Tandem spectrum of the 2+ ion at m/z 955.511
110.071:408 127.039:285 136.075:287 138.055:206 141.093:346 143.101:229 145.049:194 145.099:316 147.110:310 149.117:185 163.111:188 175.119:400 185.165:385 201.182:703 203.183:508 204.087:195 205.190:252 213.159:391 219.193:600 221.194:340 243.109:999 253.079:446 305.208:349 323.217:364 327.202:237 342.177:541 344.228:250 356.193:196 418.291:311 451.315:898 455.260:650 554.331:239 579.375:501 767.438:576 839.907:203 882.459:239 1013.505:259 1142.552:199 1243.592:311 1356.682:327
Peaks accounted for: 185.17 a2 | 213.16 b2 | 327.20 b3 | 342.18 NQV internal | 356.19 INQ internal | 451.32 y1 | 455.26 b4 | 554.33 b5 | 579.38 y3 | 767.44 y5 | 882.46 y6 | 1013.51 y7 | 1142.55 y8 | 1243.59 y9 | 1356.68 y10
Suggested sequence: VINQVLTEMDGMGAK(itraq8) [0.99]
PTMs: an iTRAQ 8-plex tag on K15
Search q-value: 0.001
Protein match: vesicle-fusing ATPase (C7M84_002897, A0A423TPP0)

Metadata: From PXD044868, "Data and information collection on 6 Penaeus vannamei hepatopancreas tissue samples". Organism of origin: Penaeus vannamei. Conditions of this sample: material: hepatopancreas; treatment: white spot syndrome virus infection; time: 12 h post infection. Enzyme used for proteolysis: trypsin. Mass spectrometer used: Q Exactive HF.